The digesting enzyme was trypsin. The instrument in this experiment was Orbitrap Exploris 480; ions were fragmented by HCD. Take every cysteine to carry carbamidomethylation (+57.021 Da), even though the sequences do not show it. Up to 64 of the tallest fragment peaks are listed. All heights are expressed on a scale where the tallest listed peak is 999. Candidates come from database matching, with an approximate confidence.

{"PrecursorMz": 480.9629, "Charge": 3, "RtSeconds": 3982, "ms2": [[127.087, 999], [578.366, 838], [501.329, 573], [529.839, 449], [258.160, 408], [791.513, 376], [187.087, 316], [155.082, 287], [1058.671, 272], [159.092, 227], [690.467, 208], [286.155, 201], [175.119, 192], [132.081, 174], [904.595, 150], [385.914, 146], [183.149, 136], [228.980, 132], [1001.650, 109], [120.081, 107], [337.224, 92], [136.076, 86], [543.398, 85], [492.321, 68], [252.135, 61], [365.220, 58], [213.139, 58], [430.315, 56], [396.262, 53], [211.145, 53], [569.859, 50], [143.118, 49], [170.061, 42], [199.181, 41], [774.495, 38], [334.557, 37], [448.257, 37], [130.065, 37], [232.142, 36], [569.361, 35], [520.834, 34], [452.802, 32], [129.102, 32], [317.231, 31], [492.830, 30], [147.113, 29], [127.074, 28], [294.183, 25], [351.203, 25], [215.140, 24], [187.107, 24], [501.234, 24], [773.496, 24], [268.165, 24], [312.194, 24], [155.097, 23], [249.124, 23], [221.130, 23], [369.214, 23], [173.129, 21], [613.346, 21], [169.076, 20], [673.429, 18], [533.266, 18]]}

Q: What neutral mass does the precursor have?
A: (m/z − 1.00728) × 3 = 1439.867 Da.

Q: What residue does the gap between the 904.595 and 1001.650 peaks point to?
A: gap=97.055; residue=proline (P); residue mass=97.053

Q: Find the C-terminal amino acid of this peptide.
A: It is arginine (R).

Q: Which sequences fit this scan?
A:
  VWPGPLTFILK[+14.0157]R, probability 90%

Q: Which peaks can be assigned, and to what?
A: 175.119 -> y_1; 317.231 -> y_2; 430.315 -> y_3; 543.398 -> y_4; 690.467 -> y_5; 791.513 -> y_6; 396.262 -> y_6^2; 904.595 -> y_7; 452.802 -> y_7^2; 1001.650 -> y_8; 501.329 -> y_8^2; 1058.671 -> y_9; 529.839 -> y_9^2; 578.366 -> y_10^2; 385.914 -> y_10^3; 286.155 -> b_2; 337.224 -> y_5-NH3^2; 773.496 -> y_6-H2O; 492.321 -> y_8-H2O^2; 520.834 -> y_9-H2O^2; 569.361 -> y_10-H2O^2; 258.160 -> a_2; 127.087 -> int. PG-CO; 155.082 -> int. PG; 183.149 -> int. PL-CO; 211.145 -> int. PL; 215.140 -> int. LT; 221.130 -> int. TF-CO; 249.124 -> int. TF; 252.135 -> int. PGP; 268.165 -> int. GPL; 294.183 -> int. PLT-H2O; 312.194 -> int. PLT; 365.220 -> int. PGPL; 369.214 -> int. GPLT; 120.081 -> imm F; 159.092 -> imm W; 569.859 -> y_10-H2O^2+i